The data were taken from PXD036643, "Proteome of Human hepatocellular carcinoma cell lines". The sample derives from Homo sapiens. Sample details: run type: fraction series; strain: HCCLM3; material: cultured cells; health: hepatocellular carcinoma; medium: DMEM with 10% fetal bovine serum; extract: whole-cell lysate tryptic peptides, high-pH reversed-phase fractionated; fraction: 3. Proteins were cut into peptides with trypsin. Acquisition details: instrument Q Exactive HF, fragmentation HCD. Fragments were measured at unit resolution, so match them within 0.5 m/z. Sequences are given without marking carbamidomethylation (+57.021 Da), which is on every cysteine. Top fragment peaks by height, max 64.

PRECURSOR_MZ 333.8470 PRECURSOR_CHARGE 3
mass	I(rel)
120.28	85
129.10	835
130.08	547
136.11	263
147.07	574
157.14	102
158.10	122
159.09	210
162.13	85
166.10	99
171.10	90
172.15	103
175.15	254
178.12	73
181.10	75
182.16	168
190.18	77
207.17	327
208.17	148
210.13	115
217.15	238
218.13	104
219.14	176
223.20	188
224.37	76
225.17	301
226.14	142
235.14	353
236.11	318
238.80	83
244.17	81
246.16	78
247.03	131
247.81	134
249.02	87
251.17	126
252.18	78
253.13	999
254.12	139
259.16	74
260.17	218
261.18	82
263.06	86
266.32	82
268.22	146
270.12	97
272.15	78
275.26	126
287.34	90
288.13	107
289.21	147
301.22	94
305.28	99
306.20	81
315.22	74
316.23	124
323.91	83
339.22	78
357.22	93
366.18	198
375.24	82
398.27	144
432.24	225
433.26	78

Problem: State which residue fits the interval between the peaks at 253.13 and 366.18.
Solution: The gap amounts to 113.05; the matching residue is leucine or isoleucine (L/I) at residue mass 113.08.

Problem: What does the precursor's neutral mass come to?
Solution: First m/z − 1.00728, then × 3: 998.519 Da.

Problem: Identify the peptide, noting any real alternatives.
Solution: DHIKDMIK [secure, 98%]

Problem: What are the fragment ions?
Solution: 147.07 -> y1, 260.17 -> y2, 253.13 -> b2, 366.18 -> b3, 305.28 -> b5++, 129.10 -> y1-H2O, 225.17 -> a2

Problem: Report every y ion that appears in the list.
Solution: y1 and y2.